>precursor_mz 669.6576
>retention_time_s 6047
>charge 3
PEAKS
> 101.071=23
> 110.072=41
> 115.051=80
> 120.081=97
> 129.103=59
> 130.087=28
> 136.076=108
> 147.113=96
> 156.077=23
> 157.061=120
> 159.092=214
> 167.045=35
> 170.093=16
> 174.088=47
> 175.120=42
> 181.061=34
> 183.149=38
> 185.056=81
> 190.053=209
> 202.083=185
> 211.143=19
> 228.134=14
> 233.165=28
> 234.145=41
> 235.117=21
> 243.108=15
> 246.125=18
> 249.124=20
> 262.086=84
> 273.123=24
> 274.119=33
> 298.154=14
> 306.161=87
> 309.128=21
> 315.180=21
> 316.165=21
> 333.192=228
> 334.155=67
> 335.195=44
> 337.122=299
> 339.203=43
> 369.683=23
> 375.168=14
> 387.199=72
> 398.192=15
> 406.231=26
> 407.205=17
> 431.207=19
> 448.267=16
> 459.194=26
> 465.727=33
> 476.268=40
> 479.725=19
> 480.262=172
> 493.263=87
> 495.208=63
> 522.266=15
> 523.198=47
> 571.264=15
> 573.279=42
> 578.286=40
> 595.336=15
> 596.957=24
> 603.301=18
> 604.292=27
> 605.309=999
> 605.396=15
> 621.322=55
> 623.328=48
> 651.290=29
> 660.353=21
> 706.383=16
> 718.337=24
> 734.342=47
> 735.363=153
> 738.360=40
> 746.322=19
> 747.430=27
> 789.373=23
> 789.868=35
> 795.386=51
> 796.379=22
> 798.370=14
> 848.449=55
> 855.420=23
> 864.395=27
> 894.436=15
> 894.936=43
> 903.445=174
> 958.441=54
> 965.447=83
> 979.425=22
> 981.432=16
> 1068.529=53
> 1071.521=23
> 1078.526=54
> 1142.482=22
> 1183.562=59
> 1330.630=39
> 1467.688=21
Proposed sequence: SNPLQHFDGYLNQSATSK 0.99
PTMs: none
Molecular formula: C87H131N25O30
Calculated monoisotopic mass: 2005.9494 Da
Precursor mass error: +0.8 ppm
Intensity explained: 33%
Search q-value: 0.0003
Protein: Arachidonate--CoA ligase (SLC27A4, A0A8V1ABS5)
Location: 491-508
Organism: Gallus gallus
Order taken from the database: S1-N2, P3-L4, G9-Y10
Fragment ions: 202.08 = b_2; 903.45 = y_16 2+; 735.36 = y_7; 136.08 = Y immonium; 120.08 = F immonium; 147.11 = y_1; 493.26 = y_5; 185.06 = b_2-NH3; 129.10 = y_1-H2O; 1183.56 = y_11; 621.32 = y_6; 848.45 = y_8; 1068.53 = y_10; 623.33 = internal-PLQHF; 734.34 = y_13 2+; 174.09 = a_2; 335.20 = y_3; 339.20 = internal-PLQ; 894.94 = y_16-NH3 2+; 110.07 = H immonium; 234.15 = y_2; 738.36 = internal-PLQHFD; 1330.63 = y_12; 789.87 = y_14-NH3 2+; 130.09 = y_1-NH3; 604.29 = y_6-NH3; 406.23 = y_4; 718.34 = y_7-NH3; 101.07 = Q immonium; 789.37 = y_14-H2O 2+; 1142.48 = b_10-NH3; 979.43 = b_9-NH3; 1467.69 = y_13; 522.27 = b_5-H2O; 894.44 = y_16-H2O 2+; 798.37 = y_14 2+
Likely interfering peptide: NM[Oxidation]ITQYWPDR/2 at m/z 670.31, with 175.12 = y_1; 262.09 = b_2; 375.17 = b_3; 387.20 = y_3; 573.28 = y_4; 965.45 = y_7

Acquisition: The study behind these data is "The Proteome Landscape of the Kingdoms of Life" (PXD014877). Experimental condition: organism: Gallus gallus; fraction: high-pH fraction 7. Digestion protease: trypsin. Spectra from Q Exactive, fragmentation method HCD.